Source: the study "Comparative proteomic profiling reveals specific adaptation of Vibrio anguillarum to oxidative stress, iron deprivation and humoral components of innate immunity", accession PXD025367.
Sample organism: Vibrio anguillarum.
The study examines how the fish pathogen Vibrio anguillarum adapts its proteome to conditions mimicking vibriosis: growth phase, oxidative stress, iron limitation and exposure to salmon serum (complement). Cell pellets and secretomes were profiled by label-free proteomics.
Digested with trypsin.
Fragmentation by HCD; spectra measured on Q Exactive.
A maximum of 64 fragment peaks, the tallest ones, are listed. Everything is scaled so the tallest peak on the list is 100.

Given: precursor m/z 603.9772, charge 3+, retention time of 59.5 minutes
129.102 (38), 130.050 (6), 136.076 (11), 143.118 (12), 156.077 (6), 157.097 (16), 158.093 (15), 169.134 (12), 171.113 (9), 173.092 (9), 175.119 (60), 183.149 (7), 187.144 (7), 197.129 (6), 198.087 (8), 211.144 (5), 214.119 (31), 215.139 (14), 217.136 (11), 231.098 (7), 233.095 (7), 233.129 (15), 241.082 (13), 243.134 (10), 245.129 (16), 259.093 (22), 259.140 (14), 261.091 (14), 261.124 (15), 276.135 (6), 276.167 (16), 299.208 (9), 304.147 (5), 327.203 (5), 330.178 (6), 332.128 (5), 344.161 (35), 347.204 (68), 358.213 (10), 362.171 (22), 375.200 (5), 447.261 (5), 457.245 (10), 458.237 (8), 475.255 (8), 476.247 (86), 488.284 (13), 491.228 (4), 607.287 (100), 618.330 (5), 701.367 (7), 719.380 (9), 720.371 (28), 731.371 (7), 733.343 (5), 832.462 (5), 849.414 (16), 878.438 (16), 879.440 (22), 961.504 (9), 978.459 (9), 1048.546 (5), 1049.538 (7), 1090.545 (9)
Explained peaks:
175.119 y1
276.167 y2
347.204 y3
476.247 y4
607.287 y5
304.147 y5^2
720.371 y6
849.414 y7
978.459 y8
245.129 b2
358.213 b3
618.330 b5
719.380 b6
832.462 b7
961.504 b8
1090.545 b9
158.093 y1-NH3
259.140 y2-NH3
330.178 y3-NH3
458.237 y4-H2O
701.367 b6-H2O
217.136 a2
173.092 int AT
183.149 int PI-CO
187.144 int TI-CO
197.129 int TI-H2O
211.144 int PI
215.139 int TI
231.098 int EE-CO
233.095 int ME-CO
233.129 int PY-CO
241.082 int EE-H2O
243.134 int IE
259.093 int EE
261.091 int ME
261.124 int PY
332.128 int MEA
344.161 int PYT-H2O
362.171 int PYT
475.255 int IPYT
733.343 int PYTIEE
136.076 imm(Y)
Ranking:
1. FPIPYTIEEIMEATR, probability 99%
Modified residues: none | Precursor mass error: +4.4 ppm | Matched intensity: 75% | Cleavages seen: 12 of 14 | From protein: Branched-chain-amino-acid aminotransferase (ilvE, A0A191W0H2) | Precursor neutral mass: 1808.910 Da | Order not fixed by the main ion series: F1-P2, P4-Y5